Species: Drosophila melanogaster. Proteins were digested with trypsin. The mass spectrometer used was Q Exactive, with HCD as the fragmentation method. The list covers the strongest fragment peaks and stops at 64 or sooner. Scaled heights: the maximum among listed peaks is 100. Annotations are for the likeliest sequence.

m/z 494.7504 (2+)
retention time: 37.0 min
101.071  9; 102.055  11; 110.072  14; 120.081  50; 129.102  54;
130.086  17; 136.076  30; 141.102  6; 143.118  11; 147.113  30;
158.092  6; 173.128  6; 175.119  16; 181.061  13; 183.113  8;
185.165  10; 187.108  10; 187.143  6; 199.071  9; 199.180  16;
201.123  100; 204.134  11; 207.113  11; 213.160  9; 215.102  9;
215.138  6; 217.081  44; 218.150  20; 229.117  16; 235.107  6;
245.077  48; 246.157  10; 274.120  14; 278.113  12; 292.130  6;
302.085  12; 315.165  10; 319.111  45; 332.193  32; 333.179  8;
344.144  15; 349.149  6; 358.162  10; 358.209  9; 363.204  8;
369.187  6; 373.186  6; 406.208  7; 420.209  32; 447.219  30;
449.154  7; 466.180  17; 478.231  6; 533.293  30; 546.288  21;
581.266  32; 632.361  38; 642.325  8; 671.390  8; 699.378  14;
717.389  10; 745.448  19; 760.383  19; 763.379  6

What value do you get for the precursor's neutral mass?
Subtract 1.00728 from the m/z and multiply the result by 2: 987.486 Da.

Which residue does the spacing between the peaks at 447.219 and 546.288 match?
Gap of 99.069 observed, consistent with residue mass 99.068 for valine (V).

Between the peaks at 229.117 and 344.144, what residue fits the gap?
The residue mass of aspartate (D) is 115.027, which matches the gap of 115.027.

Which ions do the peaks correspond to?
129.102  y(1)-H2O
130.086  y(1)-NH3
147.113  y(1)
187.108  y(2)-NH3
201.123  a(2)
204.134  y(2)
229.117  b(2)
315.165  y(4)-NH3
332.193  y(4)
344.144  b(3)
447.219  y(5)
546.288  y(6)
760.383  y(8)

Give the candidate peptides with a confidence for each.
#1 DIDVVN(deam)GAGK - high

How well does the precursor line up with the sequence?
Theory gives m/z 494.7509; the error is then -1.1 ppm.

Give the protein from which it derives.
Chromatin-remodeling complex ATPase chain Iswi (Iswi, Q24368), residues 379 to 388.

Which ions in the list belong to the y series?
y1, y2, y4, y5, y6 and y8.

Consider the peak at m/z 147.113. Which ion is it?
For m/z 147.113, the assignment is y(1): the last residue (K), charge 1+.